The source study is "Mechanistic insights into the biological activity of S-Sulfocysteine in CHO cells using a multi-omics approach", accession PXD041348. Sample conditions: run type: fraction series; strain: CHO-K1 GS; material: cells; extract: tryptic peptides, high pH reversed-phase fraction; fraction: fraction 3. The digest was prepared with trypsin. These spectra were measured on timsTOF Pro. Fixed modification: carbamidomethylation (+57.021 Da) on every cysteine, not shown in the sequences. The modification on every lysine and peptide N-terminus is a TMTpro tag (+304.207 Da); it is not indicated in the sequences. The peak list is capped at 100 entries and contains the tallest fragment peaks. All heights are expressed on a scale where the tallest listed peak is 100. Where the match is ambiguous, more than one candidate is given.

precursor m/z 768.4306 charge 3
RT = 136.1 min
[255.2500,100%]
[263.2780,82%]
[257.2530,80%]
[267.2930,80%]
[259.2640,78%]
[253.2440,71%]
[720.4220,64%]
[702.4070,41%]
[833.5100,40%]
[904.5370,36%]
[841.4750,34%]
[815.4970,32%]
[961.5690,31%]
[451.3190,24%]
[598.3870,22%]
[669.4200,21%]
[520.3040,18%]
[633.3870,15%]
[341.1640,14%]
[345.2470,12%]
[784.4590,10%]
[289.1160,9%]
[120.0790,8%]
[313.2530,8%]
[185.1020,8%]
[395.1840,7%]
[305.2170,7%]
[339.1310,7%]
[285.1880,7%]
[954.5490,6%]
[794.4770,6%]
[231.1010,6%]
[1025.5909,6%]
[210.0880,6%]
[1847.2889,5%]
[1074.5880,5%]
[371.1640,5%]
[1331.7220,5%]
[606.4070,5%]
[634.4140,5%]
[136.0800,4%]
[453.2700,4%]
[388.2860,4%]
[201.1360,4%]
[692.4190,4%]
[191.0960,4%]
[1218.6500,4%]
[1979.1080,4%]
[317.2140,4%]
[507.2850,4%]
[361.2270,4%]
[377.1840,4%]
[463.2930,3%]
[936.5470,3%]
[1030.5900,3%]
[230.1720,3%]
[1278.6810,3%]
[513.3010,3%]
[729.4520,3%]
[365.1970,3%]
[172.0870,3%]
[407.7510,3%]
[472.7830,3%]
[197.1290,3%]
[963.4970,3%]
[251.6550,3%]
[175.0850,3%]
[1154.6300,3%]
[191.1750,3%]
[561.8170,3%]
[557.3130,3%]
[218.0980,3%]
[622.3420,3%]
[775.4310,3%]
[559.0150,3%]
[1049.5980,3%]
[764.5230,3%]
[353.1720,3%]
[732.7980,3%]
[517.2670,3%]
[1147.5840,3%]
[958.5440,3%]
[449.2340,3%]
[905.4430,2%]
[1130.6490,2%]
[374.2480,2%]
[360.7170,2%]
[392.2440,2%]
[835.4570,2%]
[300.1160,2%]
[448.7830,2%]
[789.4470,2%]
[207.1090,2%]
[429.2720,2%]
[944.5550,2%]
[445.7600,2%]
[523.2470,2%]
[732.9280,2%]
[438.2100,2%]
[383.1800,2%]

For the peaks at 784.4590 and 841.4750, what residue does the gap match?
Gap 57.0160: glycine (G), residue mass 57.0215.

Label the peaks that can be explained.
ion	m/z
imm. F	120.0790
b_1	392.2440
y_1	451.3190
y_7++	513.3010
b_2	520.3040
y_2	598.3870
b_3	633.3870
y_3	669.4200
b_4-H2O	702.4070
b_4	720.4220
y_4	784.4590
b_5-H2O	815.4970
b_5	833.5100
y_5	841.4750
b_6	904.5370
y_6-H2O	936.5470
b_7-NH3	944.5550
y_6	954.5490
b_7	961.5690
y_7	1025.5909
b_8-H2O	1030.5900
y_8	1154.6300
b_10	1278.6810
b_11-H2O	1331.7220

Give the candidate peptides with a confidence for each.
SQLSLAGSTEALGDAFK
Match confidence: 0.99

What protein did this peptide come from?
LOW QUALITY PROTEIN: coiled-coil domain-containing protein 71L-like (LOC113835857, A0A9J7FZC5), residues 40 to 56; the same sequence is also encoded elsewhere (other genes: 1).

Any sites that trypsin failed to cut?
Zero.

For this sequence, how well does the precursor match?
The error is +1.5 ppm relative to the theoretical m/z of 768.4295.